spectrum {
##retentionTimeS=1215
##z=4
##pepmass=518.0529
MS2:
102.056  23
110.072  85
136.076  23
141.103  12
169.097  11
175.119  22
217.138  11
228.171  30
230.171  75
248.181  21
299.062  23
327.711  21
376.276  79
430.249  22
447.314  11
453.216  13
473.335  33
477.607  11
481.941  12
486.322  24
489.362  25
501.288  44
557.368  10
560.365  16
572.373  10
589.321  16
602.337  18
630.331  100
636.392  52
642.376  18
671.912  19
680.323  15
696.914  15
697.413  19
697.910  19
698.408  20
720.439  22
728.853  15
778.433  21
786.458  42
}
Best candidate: (+229.16)-AEAEPAGAK(+229.16)PESPK(+229.16)
Estimated probability: 0.99
Alternatives: nothing close
Mass error: +2.5 ppm
Share of listed intensity explained: 57%
Cleavages seen: 9 of 13
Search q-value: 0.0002
Measured neutral mass: 2068.182 Da
Residues whose order the peaks leave open: A1-E2, G7-K9, P10-E11
Fragment ions: 376.276 -> y1 | 473.335 -> y2 | 560.365 -> y3 | 786.458 -> y5 | 636.392 -> y8^2 | 671.912 -> y9^2 | 720.439 -> y10^2 | 430.249 -> b2 | 501.288 -> b3 | 630.331 -> b4 | 642.376 -> b9^2 | 602.337 -> a4 | 141.103 -> internal PA-28 | 169.097 -> internal PA | 486.322 -> internal GAK(+229.16) | 102.056 -> imm. E | 230.171 -> intact tag

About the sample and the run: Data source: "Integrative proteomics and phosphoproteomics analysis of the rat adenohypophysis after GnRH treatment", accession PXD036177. Organism(s): Rattus norvegicus. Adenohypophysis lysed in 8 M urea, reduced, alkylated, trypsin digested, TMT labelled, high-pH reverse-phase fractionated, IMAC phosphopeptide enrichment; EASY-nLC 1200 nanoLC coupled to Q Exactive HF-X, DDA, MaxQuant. Sample details: material: adenohypophysis; multiplexed conditions: negative control and GnRH (gonadorelin) treated. Cleaved with trypsin. Fragmentation technique: HCD.